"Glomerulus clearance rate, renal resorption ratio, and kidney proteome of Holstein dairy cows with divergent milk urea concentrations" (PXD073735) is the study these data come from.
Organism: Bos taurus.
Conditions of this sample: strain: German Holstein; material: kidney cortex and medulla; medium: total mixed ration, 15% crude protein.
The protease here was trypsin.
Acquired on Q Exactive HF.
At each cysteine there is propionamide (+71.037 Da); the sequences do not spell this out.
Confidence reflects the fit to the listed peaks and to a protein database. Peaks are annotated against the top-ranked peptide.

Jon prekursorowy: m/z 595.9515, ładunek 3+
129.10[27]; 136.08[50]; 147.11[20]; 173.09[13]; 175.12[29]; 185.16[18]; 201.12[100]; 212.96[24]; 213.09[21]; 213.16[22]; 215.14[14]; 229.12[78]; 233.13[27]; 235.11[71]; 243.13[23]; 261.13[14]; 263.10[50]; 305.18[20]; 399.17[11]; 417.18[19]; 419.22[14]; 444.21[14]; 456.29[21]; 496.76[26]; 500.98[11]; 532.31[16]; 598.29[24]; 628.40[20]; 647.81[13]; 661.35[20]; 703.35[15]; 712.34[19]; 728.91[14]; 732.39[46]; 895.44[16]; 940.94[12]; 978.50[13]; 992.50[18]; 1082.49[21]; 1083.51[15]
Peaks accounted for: 129.10 y1-H2O, 136.08 imm Y, 147.11 y1, 305.18 y3, 417.18 b4-H2O, 419.22 y4, 496.76 y9++, 532.31 y5, 661.35 y6, 732.39 y7, 895.44 y8, 992.50 y9
Best hit: EFTGFPDPYAELNTGK (near certain)
Molecular formula: C82H116N18O27
Monoisotopic mass: 1784.8257 Da
Mass error: +3.9 ppm
Share of listed intensity explained: 29%
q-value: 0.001
Species: Bos taurus
Neutral mass: 1784.833 Da
Order taken from the database: E1-D7, T14-G15